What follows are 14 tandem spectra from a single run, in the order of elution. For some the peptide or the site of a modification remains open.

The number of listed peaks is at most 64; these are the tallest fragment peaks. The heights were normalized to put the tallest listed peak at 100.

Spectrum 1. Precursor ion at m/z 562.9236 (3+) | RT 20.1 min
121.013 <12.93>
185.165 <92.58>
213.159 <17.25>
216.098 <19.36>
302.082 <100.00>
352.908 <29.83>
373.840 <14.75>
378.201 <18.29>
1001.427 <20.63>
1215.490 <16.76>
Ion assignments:
- y(4), 378.201
- y(10), 1001.427
- b(2) +VI, 213.159
- a(2), 185.165
- int SQ, 216.098
Peptide call: VISQEEADNDHASGSK (prob. 60%)

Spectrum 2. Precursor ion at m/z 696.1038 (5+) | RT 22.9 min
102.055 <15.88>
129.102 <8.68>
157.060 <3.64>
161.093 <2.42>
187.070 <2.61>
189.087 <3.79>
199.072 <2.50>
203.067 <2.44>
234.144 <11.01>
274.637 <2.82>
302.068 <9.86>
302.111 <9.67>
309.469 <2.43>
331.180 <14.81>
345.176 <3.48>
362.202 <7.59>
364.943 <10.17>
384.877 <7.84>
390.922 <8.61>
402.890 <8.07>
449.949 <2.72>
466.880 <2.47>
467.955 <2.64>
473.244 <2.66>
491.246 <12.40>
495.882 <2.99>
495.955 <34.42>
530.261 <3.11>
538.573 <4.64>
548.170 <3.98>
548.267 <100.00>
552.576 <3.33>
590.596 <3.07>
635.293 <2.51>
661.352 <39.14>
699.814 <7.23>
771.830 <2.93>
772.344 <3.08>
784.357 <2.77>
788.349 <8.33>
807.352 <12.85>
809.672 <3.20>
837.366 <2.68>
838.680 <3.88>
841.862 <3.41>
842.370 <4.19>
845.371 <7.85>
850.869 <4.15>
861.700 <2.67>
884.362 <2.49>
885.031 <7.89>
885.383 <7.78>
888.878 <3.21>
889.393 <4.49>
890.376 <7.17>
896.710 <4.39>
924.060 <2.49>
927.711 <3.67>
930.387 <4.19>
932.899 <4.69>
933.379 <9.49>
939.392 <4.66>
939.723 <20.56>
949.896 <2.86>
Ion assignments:
- y(2) +SK, 234.144
- y(3) +Q, 362.202
- y(4) +E, 491.246
- y(5) +G, 548.267
- y(5)++, 274.637
- y(6) +L, 661.352
- y(6)++, 331.180
- y(15)++, 788.349
- y(16)++ +N, 845.371
- y(17)++ +S, 888.878
- b(2) +SD, 203.067
- b(11)++, 635.293
- b(12)++ +E, 699.814
- b(12)+++, 466.880
- b(13)+++ +S, 495.882
- b(14)++ +G, 771.830
- b(15)++ +A, 807.352
- b(15)+++, 538.573
- b(16)++ +S, 850.869
- b(27)+++, 939.392
- y(1)-H2O, 129.102
- y(3)-NH3, 345.176
- y(4)-H2O, 473.244
- y(5)-H2O, 530.261
- b(7)-H2O, 772.344
- b(16)-H2O++, 841.862
- b(16)-NH3++, 842.370
- b(17)-H2O++, 885.383
- int GE, 187.070
- E immonium, 102.055
Peptide call: SDEKSDKLDNHESGASSNGNSHESSSELGEQSK (prob. 90%)
Modifications: none; Precursor error: -0.5 ppm; Cleavages seen: 14 of 32; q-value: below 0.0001

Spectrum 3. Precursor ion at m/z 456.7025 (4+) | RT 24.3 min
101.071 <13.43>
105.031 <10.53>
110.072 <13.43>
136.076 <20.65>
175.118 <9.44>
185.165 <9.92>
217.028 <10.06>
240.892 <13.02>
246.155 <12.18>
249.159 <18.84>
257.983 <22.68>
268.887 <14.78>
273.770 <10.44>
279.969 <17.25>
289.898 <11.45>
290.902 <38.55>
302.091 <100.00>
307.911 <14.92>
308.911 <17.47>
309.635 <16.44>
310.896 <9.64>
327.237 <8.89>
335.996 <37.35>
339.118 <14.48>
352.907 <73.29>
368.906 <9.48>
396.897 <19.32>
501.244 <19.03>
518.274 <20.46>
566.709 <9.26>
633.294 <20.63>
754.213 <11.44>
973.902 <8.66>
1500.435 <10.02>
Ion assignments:
- y(1) +R, 175.118
- y(4) +QQS, 518.274
- y(5) +D, 633.294
- b(6)++, 339.118
- y(4)-NH3, 501.244
- Q immonium, 101.071
- H immonium, 110.072
Peptide call: DHDHGDVSSIQDQQSR (prob. 90%)
Modifications: none; Precursor error: -1.2 ppm; Cleavages seen: 4 of 15; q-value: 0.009

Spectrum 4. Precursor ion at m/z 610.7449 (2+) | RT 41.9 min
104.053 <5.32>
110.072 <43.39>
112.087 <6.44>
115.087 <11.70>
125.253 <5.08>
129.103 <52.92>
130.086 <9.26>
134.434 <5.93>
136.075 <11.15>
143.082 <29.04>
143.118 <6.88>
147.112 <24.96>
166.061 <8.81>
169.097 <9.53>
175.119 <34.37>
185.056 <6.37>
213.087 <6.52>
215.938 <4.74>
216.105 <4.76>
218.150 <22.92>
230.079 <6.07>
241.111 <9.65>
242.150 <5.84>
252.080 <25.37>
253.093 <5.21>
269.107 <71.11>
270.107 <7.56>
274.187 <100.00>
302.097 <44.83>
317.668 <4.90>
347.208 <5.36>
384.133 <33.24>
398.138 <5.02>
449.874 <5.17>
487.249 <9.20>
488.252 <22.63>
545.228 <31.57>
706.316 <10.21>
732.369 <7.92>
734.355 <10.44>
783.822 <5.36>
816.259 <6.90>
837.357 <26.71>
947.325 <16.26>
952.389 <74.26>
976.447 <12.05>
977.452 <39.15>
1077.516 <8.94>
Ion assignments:
- y(1) +R, 175.119
- y(2) +V, 274.187
- y(6), 706.316
- y(7) +M, 837.357
- y(8) +D, 952.389
- y(9)++ +H, 545.228
- b(2) +MH, 269.107
- b(3) +D, 384.133
- a(2), 241.111
- int HD, 253.093
- M immonium, 104.053
- H immonium, 110.072
- R-NH3 immonium, 112.087
Peptide call: MHDMGEMDVR (prob. 99%)
Modifications: none; Precursor error: -2.6 ppm; Cleavages seen: 6 of 9; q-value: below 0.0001

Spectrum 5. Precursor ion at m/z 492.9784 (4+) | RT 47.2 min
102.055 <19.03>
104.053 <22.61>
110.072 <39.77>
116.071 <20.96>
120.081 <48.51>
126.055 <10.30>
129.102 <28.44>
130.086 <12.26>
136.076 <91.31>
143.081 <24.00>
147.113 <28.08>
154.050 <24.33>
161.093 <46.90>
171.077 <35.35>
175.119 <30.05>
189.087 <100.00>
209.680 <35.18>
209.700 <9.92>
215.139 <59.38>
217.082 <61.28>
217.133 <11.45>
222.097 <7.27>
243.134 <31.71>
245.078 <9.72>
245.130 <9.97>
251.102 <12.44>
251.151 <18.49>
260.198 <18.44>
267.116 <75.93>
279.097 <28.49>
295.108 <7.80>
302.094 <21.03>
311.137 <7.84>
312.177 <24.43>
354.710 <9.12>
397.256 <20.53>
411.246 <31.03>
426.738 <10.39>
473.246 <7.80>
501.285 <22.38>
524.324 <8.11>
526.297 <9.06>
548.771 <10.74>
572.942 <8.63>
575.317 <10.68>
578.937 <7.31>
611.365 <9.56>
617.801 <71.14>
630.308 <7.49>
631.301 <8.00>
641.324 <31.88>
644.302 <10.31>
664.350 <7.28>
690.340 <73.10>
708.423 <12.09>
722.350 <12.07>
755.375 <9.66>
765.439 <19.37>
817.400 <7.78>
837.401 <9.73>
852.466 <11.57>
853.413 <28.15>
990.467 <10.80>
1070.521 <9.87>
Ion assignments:
- y(1) +K, 147.113
- y(2) +I, 260.198
- y(3) +H, 397.256
- y(4) +E, 526.297
- y(5) +D, 641.324
- y(6) +N, 755.375
- y(9) +SDL, 1070.521
- y(12)+++ +PHL, 473.246
- y(14)++ +ES, 817.400
- b(2) +TS, 189.087
- y(1)-H2O, 129.102
- y(1)-NH3, 130.086
- b(2)-H2O, 171.077
- a(2), 161.093
- E immonium, 102.055
- M immonium, 104.053
- H immonium, 110.072
Peptide call: TSM[Oxidation]ESPHLSDLNDEHIK (prob. 99%)
Modifications: oxidation on M3; Precursor error: -2.5 ppm; Cleavages seen: 10 of 16; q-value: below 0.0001
Further peaks fit a co-eluting peptide: SEYDESGPSIVHR [z=3] - y(1) 175.119, b(2) 217.082, y(2) 312.177, y(3) 411.246, y(5) 611.365, y(7) 765.439, y(8) 852.466

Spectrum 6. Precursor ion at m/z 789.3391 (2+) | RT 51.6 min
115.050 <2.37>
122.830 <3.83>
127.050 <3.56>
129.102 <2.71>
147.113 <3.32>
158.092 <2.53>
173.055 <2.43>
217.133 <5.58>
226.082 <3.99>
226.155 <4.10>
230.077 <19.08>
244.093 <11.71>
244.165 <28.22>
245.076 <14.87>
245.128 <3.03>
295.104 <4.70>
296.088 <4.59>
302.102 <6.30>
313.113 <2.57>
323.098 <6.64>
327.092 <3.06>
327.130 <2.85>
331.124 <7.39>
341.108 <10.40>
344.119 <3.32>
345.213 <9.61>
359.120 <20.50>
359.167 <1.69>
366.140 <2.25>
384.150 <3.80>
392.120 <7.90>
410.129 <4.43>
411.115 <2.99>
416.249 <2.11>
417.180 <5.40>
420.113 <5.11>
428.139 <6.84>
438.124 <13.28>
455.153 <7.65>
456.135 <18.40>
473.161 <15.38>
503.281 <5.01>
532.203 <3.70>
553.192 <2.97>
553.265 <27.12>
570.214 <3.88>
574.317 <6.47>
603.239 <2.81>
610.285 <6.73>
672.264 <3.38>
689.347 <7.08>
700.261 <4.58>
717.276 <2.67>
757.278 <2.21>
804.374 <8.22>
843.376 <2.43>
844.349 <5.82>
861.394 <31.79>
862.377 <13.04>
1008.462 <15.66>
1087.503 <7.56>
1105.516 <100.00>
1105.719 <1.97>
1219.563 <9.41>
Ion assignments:
- y(1) +K, 147.113
- y(2) +P, 244.165
- y(3) +T, 345.213
- y(4) +A, 416.249
- y(5) +S, 503.281
- y(6) +A, 574.317
- y(7) +D, 689.347
- y(8) +D, 804.374
- y(9) +G, 861.394
- y(10) +F, 1008.462
- y(11) +P, 1105.516
- y(11)++, 553.265
- y(12) +N, 1219.563
- y(12)++, 610.285
- b(2) +GG, 115.050
- b(3) +D, 230.077
- b(4) +E, 359.120
- b(5) +N, 473.161
- b(6) +P, 570.214
- y(1)-H2O, 129.102
- y(2)-H2O, 226.155
- y(9)-H2O, 843.376
- y(11)-H2O, 1087.503
- b(4)-H2O, 341.108
- b(5)-H2O, 455.153
- b(5)-NH3, 456.135
- b(6)-NH3, 553.192
- b(7)-NH3, 700.261
- b(8)-NH3, 757.278
- a(4), 331.124
- int GD, 173.055
- int PF-CO, 217.133
- int EN-H2O, 226.082
- int EN, 244.093
- int DE, 245.076
- int PF, 245.128
- int PFGD, 417.180
- int PFGDD, 532.203
- int PFGDDA, 603.239
Peptide call: GGDENPFGDDASATPK (prob. 99%)
Modifications: none; Precursor error: -0.3 ppm; Cleavages seen: 14 of 15; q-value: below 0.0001

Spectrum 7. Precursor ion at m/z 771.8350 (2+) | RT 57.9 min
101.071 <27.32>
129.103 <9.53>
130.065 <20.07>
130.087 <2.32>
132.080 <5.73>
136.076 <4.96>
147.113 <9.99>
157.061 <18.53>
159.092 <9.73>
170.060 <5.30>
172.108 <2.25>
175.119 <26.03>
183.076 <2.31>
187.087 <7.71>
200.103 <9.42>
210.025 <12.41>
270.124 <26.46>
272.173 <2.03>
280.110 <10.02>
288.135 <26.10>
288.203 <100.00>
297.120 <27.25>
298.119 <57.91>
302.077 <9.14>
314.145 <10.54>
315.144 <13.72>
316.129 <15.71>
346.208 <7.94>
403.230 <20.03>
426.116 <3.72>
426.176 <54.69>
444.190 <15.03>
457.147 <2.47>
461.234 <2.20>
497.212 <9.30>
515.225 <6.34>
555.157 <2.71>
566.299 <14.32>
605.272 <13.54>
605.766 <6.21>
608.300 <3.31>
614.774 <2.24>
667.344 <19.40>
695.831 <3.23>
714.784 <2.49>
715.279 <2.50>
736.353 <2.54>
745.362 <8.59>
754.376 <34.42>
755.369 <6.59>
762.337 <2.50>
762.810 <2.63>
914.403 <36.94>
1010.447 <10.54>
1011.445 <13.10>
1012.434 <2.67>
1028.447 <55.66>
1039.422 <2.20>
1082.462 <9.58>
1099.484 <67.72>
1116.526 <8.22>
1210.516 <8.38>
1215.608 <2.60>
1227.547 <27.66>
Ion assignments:
- y(1) +R, 175.119
- y(2) +I, 288.203
- y(3) +D, 403.230
- y(4) +Y, 566.299
- y(5) +T, 667.344
- y(6) +S, 754.376
- y(7) +C[Carbamidomethyl], 914.403
- y(8) +N, 1028.447
- y(9) +A, 1099.484
- y(10) +Q, 1227.547
- b(2) +EW, 316.129
- b(3) +Q, 444.190
- b(4) +A, 515.225
- y(9)-NH3, 1082.462
- y(10)-NH3, 1210.516
- y(10)-H2O++, 605.272
- y(10)-NH3++, 605.766
- b(2)-H2O, 298.119
- b(3)-H2O, 426.176
- b(4)-H2O, 497.212
- a(2), 288.135
- int QA-CO, 172.108
- int QA, 200.103
- int QAN, 314.145
- int WQ, 315.144
- Q immonium, 101.071
- Y immonium, 136.076
- W immonium, 159.092
Peptide call: EWQANC[Carbamidomethyl]STYDIR (prob. 99%)
Modifications: carbamidomethylation on C6; Precursor error: -0.9 ppm; Cleavages seen: 10 of 11; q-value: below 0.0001

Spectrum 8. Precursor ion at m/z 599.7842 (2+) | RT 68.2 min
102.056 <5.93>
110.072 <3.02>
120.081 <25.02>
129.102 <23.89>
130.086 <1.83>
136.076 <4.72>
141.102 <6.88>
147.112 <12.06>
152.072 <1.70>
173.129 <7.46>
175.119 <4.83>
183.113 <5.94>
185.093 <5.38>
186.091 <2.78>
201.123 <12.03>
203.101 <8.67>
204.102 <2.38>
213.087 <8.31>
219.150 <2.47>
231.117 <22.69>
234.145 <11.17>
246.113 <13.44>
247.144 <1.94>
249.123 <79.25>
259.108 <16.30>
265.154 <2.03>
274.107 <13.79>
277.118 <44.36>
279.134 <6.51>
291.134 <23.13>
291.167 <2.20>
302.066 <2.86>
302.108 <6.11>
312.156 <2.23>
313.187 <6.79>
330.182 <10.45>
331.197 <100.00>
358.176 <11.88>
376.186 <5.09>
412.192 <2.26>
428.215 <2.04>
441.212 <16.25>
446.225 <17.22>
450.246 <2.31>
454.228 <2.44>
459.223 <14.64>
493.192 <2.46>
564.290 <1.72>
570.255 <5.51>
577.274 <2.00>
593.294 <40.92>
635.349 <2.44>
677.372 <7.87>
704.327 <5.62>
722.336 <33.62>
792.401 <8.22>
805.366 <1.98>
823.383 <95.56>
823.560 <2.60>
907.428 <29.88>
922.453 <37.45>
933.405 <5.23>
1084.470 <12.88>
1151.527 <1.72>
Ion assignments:
- y(1) +K, 147.112
- y(2) +S, 234.145
- y(3) +P, 331.197
- y(4) +D, 446.225
- y(5) +F, 593.294
- y(6) +E, 722.336
- y(7) +T, 823.383
- y(7)++, 412.192
- y(8) +V, 922.453
- b(2) +EF, 277.118
- b(3) +V, 376.186
- y(1)-H2O, 129.102
- y(1)-NH3, 130.086
- y(3)-H2O, 313.187
- y(4)-H2O, 428.215
- y(6)-H2O, 704.327
- y(7)-H2O, 805.366
- b(2)-H2O, 259.108
- b(3)-H2O, 358.176
- b(4)-H2O, 459.223
- a(1), 102.056
- a(2), 249.123
- int VT-CO, 173.129
- int VT-H2O, 183.113
- int PS, 185.093
- int VT, 201.123
- int DP, 213.087
- int FV-CO, 219.150
- int FV, 247.144
- int TEFD, 493.192
- F immonium, 120.081
Peptide call: EFVTEFDPSK (prob. 99%)
Modifications: none; Precursor error: -1.3 ppm; Cleavages seen: 8 of 9; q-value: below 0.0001

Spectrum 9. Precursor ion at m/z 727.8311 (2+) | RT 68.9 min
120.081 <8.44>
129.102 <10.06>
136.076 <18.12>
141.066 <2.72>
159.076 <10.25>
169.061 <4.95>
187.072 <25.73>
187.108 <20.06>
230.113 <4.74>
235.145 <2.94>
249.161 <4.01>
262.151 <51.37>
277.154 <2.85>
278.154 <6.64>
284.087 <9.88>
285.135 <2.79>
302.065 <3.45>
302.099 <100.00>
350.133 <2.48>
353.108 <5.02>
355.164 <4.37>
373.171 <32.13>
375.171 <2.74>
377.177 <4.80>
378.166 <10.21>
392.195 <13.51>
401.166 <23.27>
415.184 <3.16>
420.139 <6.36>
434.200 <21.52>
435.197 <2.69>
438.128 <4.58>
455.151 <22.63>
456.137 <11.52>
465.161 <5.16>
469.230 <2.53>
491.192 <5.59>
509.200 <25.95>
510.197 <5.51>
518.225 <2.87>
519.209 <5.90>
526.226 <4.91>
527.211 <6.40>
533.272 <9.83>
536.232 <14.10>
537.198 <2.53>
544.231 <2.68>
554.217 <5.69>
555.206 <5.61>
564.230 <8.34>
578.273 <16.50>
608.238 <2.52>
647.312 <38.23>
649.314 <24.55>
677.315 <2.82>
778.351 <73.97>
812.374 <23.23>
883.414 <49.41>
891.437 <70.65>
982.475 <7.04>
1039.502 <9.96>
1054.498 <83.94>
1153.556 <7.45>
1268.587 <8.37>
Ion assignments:
- y(2) +SR, 262.151
- y(3) +D, 377.177
- y(4) +G, 434.200
- y(5) +V, 533.272
- y(6) +N, 647.312
- y(7) +M, 778.351
- y(8) +L, 891.437
- y(9) +Y, 1054.498
- y(11) +DV, 1268.587
- b(2) +GE, 187.072
- b(3) +D, 302.099
- b(4) +V, 401.166
- b(5) +Y, 564.230
- b(6) +L, 677.315
- b(2)-H2O, 169.061
- b(3)-H2O, 284.087
- a(2), 159.076
- a(4), 373.171
- a(5), 536.232
- int YL-CO, 249.161
- int YL, 277.154
- int DVY, 378.166
- Y immonium, 136.076
Peptide call: GEDVYLMNVGDSR (prob. 99%)
Modifications: none; Precursor error: -2.1 ppm; Cleavages seen: 10 of 12; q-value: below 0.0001
Further peaks fit a co-eluting peptide: EGDNGVAYAWNMK [z=2] - y(2) 278.154, y(3) 392.195, y(4) 578.273, y(5) 649.314, y(6) 812.374, y(7) 883.414, y(9) 1039.502

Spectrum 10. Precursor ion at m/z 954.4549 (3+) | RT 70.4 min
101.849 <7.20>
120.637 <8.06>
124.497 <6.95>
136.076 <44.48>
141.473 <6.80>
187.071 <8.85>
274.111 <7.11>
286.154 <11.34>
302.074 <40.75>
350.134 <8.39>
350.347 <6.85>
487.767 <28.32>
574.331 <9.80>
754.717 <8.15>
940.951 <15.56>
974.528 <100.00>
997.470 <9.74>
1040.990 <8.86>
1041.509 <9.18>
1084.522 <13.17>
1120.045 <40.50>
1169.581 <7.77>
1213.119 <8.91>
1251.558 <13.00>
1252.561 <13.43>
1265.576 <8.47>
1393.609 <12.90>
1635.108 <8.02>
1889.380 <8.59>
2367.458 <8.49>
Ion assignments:
- y(6), 574.331
- y(10), 974.528
- y(10)++, 487.767
- y(17)++, 940.951
- y(20)++ +SSI, 1084.522
- y(21)++ +A, 1120.045
- y(22)++ +V, 1169.581
- b(2) +GE, 187.071
- b(3) +Y, 350.134
- Y immonium, 136.076
Peptide call: GEYSSVASSIYERDDEVPTTTAVAASR (prob. 90%)
Modifications: none; Precursor error: +2.3 ppm; Cleavages seen: 8 of 26; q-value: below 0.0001

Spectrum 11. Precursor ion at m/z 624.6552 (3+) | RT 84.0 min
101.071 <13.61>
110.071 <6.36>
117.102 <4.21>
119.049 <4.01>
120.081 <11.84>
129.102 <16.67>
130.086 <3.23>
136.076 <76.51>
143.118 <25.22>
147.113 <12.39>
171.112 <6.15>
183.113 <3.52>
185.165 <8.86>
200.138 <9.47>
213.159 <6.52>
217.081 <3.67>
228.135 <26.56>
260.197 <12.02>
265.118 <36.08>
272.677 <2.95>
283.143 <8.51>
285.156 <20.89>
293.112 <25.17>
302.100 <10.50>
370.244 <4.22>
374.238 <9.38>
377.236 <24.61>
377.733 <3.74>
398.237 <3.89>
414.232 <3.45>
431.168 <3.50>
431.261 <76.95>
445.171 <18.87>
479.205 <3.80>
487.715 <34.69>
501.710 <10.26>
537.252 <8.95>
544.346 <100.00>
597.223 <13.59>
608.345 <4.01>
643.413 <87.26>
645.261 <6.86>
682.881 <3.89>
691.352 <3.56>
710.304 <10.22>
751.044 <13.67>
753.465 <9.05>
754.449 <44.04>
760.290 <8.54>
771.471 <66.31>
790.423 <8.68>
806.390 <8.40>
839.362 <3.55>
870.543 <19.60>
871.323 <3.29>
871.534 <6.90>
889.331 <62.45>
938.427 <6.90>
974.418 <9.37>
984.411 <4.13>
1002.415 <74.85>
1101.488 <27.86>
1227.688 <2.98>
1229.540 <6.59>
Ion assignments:
- y(1) +K, 147.113
- y(2) +L, 260.197
- y(3) +N, 374.238
- y(4) +G, 431.261
- y(5) +I, 544.346
- y(5)++, 272.677
- y(6) +V, 643.413
- y(7) +Q, 771.471
- y(8) +V, 870.543
- y(11) +DEI, 1227.688
- y(12)++ +H, 682.881
- y(14)++ +SQ, 790.423
- b(2) +YE, 293.112
- b(5) +SQH, 645.261
- b(6) +D, 760.290
- b(7) +E, 889.331
- b(7)++, 445.171
- b(8) +I, 1002.415
- b(8)++, 501.710
- b(9) +V, 1101.488
- b(10) +Q, 1229.540
- y(1)-H2O, 129.102
- y(1)-NH3, 130.086
- y(4)-NH3, 414.232
- y(7)-NH3, 754.449
- y(7)-NH3++, 377.733
- b(7)-H2O, 871.323
- b(8)-H2O, 984.411
- a(2), 265.118
- a(8), 974.418
- int IG-CO, 143.118
- int IG, 171.112
- int IV-CO, 185.165
- int VQ-CO, 200.138
- int IV, 213.159
- int ES, 217.081
- int VQ, 228.135
- int IGN, 285.156
- int QVIG, 398.237
- Q immonium, 101.071
- H immonium, 110.071
- Y immonium, 136.076
Peptide call: YESQHDEIVQVIGNLK (prob. 99%)
Modifications: none; Precursor error: +0.7 ppm; Cleavages seen: 13 of 15; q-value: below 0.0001

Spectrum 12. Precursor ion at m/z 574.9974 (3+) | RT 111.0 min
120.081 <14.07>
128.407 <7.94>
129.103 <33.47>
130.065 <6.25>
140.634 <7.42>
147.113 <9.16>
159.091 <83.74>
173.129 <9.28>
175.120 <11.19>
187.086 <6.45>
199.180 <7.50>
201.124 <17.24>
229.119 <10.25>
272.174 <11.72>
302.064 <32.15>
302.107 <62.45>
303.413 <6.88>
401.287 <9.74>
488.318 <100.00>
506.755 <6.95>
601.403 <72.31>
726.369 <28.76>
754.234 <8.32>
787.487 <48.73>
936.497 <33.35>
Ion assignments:
- y(1) +R, 175.120
- y(3) +LL, 401.287
- y(4) +S, 488.318
- y(5) +L, 601.403
- y(6) +W, 787.487
- b(6), 726.369
- b(8) +PL, 936.497
- int LS-CO, 173.129
- int LS, 201.124
- W immonium, 159.091
Peptide call: KLPEEEPLWLSLLR (prob. 90%)
Modifications: none; Precursor error: -0.7 ppm; Cleavages seen: 6 of 13; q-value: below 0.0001

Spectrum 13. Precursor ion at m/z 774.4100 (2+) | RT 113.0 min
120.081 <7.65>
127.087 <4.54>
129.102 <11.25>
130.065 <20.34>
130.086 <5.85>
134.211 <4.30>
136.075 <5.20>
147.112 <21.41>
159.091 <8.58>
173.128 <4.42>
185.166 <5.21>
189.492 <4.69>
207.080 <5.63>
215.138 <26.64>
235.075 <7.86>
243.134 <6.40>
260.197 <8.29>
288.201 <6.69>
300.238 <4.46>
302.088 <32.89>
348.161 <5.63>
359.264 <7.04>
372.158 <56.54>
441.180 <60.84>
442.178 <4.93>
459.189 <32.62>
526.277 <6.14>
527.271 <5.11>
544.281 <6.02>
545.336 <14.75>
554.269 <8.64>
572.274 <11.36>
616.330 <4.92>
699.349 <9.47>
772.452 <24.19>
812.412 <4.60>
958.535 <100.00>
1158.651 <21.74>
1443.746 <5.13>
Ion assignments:
- y(1) +K, 147.112
- y(2) +I, 260.197
- y(3) +V, 359.264
- y(7), 772.452
- y(8) +W, 958.535
- y(10) +SI, 1158.651
- b(2) +EI, 243.134
- y(1)-H2O, 129.102
- y(1)-NH3, 130.086
- b(3)-H2O, 372.158
- b(4)-H2O, 459.189
- b(5)-H2O, 572.274
- a(2), 215.138
- int M[Oxidation]S-CO, 207.080
- int M[Oxidation]S, 235.075
- int IM[Oxidation]S, 348.161
- W immonium, 159.091
Peptide call: EIM[Oxidation]SIWNLADVIK (prob. 99%)
Modifications: oxidation on M3; Precursor error: -0.7 ppm; Cleavages seen: 7 of 12; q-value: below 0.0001; Protein: Probable fructokinase-7 (At5g51830, Q9FLH8); Position in protein: 201-213

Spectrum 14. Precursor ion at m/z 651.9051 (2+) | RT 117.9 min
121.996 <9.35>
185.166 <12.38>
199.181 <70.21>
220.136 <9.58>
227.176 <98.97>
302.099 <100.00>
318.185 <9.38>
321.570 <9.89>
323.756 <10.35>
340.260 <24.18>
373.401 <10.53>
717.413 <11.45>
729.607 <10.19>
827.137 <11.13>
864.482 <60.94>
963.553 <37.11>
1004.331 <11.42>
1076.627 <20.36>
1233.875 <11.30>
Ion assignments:
- y(7), 717.413
- y(8) +F, 864.482
- y(9) +V, 963.553
- y(10) +I, 1076.627
- b(2) +IL, 227.176
- b(3) +I, 340.260
- a(2), 199.181
Peptide call: ILIVFAEVLTGK (prob. 90%)
Modifications: none; Precursor error: -0.2 ppm; Cleavages seen: 4 of 11; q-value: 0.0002

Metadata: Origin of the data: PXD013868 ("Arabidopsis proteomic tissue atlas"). Source organism: Arabidopsis thaliana. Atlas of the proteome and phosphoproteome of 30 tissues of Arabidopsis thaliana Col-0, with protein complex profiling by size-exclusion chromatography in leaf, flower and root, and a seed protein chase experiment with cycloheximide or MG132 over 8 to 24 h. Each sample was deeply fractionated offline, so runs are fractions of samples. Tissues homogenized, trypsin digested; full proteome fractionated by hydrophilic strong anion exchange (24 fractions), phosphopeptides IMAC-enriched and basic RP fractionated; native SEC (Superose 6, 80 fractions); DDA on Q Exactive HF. Sample details: strain: Columbia-0; genotype: wild type. Protease used: trypsin. Acquisition details: instrument Q Exactive HF, fragmentation HCD.